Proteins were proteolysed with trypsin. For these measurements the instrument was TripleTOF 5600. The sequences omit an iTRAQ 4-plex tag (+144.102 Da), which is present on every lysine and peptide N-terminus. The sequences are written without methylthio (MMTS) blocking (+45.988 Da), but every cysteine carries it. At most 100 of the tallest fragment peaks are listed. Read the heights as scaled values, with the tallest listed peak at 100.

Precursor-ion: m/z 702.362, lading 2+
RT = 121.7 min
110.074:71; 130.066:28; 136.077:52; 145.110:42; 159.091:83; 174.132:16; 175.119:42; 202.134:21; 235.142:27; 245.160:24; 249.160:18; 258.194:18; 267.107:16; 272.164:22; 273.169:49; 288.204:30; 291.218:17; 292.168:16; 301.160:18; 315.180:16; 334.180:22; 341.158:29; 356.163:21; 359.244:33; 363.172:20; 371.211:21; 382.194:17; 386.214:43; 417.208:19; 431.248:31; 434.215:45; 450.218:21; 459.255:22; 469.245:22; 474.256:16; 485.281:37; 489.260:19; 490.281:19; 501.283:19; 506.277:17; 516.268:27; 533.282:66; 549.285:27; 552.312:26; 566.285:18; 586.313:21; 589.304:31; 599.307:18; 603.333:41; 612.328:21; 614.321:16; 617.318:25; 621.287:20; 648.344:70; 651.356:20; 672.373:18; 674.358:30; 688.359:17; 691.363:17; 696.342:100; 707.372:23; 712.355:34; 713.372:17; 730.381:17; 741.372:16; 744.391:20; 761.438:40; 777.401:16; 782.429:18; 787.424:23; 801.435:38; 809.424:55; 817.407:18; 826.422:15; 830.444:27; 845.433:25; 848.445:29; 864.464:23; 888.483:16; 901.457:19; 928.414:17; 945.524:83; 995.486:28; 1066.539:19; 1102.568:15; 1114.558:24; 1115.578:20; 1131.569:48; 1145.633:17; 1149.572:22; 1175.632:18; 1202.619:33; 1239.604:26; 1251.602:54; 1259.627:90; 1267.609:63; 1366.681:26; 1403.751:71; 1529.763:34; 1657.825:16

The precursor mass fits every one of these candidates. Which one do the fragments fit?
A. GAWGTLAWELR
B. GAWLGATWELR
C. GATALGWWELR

Pick A, GAWGTLAWELR. A count of matched b and y ions gives 13 for A, 9 for B and 7 for C.

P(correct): 0.90
What each peak is:
145.110 cleaved tag
159.091 imm W
175.119 y1
202.134 b1
273.169 b2
288.204 y2
371.211 internal-LAW
431.248 a3
459.255 b3
516.268 b4
599.307 b5-H2O
603.333 y4
617.318 b5
674.358 y5
801.435 b7
888.483 y7
945.524 y8
1114.558 y9-NH3
1202.619 y10
1403.751 precursor